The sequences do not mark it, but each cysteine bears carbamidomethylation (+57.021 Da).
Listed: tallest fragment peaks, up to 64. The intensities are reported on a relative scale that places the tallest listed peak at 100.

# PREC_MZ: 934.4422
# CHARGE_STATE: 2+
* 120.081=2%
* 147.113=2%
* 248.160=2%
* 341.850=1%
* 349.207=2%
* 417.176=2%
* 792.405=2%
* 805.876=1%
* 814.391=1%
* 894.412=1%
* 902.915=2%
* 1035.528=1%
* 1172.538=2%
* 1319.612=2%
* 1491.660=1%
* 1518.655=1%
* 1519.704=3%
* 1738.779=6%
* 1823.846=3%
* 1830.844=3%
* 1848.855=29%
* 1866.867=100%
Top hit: KQNADPQAVTM[+15.9949]PATETK + a sodium ion in place of a proton (+21.982 Da) (site open) - low
Neutral mass: 1866.870 Da
Annotation:
147.11 → y1
248.16 → y2
894.41 → y8
1319.61 → b12
1491.66 → b14

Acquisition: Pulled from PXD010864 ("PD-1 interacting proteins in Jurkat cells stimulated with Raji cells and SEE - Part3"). The sample was taken from Homo sapiens. Recorded for this sample: strain: Jurkat T cells with Raji B cells; material: cell lysate; extract: Strep-Tactin affinity purification of PD-1 complexes. The protease used was trypsin. Instrument | Orbitrap Fusion Lumos. Processing: isotope clusters collapsed and converted to charge 1; other peaks left as measured.